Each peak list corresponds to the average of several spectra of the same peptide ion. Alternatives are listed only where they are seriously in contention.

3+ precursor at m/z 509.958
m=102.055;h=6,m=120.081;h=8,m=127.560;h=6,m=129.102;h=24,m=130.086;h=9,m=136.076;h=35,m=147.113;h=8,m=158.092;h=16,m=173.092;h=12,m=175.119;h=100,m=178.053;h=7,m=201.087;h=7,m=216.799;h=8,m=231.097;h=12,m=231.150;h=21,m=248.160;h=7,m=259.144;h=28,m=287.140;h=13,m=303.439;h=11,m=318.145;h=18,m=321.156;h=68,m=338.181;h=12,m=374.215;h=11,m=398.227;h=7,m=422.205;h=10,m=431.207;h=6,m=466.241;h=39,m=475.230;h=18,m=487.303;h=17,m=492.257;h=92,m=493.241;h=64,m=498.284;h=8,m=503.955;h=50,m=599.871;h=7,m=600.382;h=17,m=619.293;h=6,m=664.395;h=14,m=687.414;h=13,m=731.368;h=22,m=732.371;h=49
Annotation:
y1 +R 175.119
y3 +QA 374.215
y4 +L 487.303
y5 +L 600.382
y6 +S 687.414
y10(2+) 599.871
y11(2+) +E 664.395
b2 +EA 201.087
y1-NH3 158.092
a1 102.055
a2 173.092
precursor-H2O(3+) 503.955
Best candidate: EAEKRNLSLLQAR (prob. 99%)
Modified residues: none
Explained intensity: 30%
From protein: Outer membrane protein TolC (tolC, P02930)
Position in protein: 237-249
Order not shown by the fragments: E1-A2, K4-L7, Q11-A12

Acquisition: The biological source of the sample is Escherichia coli. Tandem mass spectra were obtained by HCD.